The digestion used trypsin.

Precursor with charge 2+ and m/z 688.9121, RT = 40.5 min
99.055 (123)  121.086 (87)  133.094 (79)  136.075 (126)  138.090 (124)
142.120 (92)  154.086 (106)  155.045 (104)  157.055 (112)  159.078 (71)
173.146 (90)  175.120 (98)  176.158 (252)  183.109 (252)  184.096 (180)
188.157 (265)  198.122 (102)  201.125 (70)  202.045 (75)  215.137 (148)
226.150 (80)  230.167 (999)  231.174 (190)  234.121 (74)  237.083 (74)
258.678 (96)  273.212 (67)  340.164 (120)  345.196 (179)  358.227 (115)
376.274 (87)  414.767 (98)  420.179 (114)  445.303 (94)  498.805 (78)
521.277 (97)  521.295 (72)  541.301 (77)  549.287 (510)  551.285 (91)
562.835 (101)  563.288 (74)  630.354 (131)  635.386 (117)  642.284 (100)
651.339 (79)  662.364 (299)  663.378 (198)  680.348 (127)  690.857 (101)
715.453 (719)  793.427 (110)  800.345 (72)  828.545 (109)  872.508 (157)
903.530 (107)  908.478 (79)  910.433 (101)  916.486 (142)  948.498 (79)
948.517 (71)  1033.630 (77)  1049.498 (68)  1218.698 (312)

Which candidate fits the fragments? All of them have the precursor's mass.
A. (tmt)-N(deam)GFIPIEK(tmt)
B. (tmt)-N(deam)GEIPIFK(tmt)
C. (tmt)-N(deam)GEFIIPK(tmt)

(tmt)-N(deam)GFIPIEK(tmt), labeled A.

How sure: 0.95
Fragment matches:
  345.196 b1
  358.227 y4²⁺
  376.274 y1
  414.767 y5²⁺
  521.295 a3
  549.287 b3
  662.364 b4
  715.453 y4
  828.545 y5
  872.508 b6